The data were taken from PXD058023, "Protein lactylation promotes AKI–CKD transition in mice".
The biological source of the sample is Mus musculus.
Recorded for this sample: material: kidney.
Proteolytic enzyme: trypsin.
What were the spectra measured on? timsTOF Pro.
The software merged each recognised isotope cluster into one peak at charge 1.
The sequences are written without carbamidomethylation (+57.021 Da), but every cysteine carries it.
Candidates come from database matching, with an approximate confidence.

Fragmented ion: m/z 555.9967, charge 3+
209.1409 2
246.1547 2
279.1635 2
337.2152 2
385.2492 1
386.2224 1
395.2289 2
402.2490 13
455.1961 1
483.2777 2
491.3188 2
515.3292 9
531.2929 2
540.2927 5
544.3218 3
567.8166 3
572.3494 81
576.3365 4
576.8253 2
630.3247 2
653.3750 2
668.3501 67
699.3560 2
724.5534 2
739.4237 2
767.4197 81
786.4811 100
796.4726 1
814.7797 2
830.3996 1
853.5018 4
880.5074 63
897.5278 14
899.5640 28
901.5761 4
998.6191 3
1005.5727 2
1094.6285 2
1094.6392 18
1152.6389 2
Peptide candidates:
  HVVFGQVIK(+86.04)GLGVAR [90%]
Elemental formula: C77H128N22O19
Theoretical neutral mass: 1664.9726 Da
Intensity explained: 89%
Cleavages seen: 9 of 14
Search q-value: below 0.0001
Source protein: Peptidyl-prolyl cis-trans isomerase D (Ppid, Q9CR16)
Measured neutral mass: 1664.968 Da
Residues the ladder does not order: H1-F4, G12-V13, A14-R15
Matched peaks: y2 (246.1547) | y4 (402.2490) | y5 (515.3292) | y6 (572.3494) | y7 (786.4811) | y8 (899.5640) | y9 (998.6191) | b4 (483.2777) | b5 (540.2927) | b6 (668.3501) | b7 (767.4197) | b8 (880.5074) | b9 (1094.6392) | b10²⁺ (576.3365) | b10-NH3²⁺ (567.8166) | a2 (209.1409) | a7 (739.4237)